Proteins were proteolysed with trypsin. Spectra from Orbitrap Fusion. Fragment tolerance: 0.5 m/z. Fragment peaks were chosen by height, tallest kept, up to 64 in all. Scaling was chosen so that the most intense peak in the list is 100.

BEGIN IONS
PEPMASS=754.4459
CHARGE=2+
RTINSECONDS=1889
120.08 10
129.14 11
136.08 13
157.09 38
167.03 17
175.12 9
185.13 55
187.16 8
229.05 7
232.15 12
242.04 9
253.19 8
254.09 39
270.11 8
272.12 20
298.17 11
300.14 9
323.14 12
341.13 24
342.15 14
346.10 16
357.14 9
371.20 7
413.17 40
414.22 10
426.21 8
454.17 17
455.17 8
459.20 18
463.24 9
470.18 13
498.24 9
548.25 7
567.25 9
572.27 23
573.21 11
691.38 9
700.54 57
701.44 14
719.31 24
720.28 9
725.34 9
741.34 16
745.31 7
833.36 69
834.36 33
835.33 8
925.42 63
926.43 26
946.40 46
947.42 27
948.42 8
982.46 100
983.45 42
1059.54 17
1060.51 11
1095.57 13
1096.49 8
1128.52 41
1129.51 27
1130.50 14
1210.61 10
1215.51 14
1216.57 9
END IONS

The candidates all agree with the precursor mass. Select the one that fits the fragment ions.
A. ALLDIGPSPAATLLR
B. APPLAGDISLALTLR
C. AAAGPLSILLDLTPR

Answer A: ALLDIGPSPAATLLR.

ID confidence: 0.99
Peak annotations: [(157.09, "a2"), (167.03, "b2-H2O"), (175.12, "y1"), (185.13, "b2"), (270.11, "a3 or y2-H2O"), (298.17, "b3"), (371.20, "y7²⁺"), (413.17, "b4"), (414.22, "b4 isotope"), (463.24, "y9²⁺"), (498.24, "a5"), (548.25, "y11²⁺"), (741.34, "y7"), (745.31, "precursor-H2O²⁺"), (925.42, "y9"), (926.43, "y9 isotope"), (982.46, "y10"), (983.45, "y10 isotope"), (1095.57, "y11"), (1096.49, "y11 isotope"), (1210.61, "y12")]